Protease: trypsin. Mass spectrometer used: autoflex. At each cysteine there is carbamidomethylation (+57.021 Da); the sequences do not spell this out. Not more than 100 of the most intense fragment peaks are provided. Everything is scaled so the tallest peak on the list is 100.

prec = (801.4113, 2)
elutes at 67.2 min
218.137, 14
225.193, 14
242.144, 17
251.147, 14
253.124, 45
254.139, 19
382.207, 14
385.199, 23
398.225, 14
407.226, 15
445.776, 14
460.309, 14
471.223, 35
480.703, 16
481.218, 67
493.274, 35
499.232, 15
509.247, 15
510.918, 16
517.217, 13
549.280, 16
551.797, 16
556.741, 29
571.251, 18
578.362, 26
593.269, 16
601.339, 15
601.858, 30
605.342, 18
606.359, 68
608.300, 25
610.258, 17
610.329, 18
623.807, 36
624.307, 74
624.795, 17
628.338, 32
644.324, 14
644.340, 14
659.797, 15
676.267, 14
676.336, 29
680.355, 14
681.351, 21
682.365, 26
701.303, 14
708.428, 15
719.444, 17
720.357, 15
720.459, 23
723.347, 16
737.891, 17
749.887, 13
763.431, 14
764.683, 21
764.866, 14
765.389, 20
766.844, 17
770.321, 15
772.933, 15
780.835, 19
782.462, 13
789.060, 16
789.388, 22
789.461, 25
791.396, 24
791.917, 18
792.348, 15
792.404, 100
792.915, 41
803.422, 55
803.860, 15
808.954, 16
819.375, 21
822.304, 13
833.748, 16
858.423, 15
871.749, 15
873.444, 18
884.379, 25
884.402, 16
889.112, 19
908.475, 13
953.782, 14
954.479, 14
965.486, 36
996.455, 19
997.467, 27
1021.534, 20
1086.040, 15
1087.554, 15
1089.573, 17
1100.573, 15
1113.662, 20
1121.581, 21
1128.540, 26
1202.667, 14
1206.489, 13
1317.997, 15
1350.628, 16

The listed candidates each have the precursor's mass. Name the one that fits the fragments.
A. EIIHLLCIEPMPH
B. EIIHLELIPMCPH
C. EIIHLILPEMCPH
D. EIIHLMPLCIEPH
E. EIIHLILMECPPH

EIIHLLCIEPMPH, option A. Matching b and y ions: 10 for A, 5 for B, 6 for C, 5 for D and 6 for E.

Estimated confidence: 98%
Explained peaks: y4 = 481.22, b4 = 493.27, a5 = 578.36, b5 = 606.36, y5 = 610.26, y10(2+) = 623.81, y11(2+) = 680.36, b6 = 719.44, y6 = 723.35, prec-H2O(2+) = 792.40, y8 = 996.46, b9 = 1121.58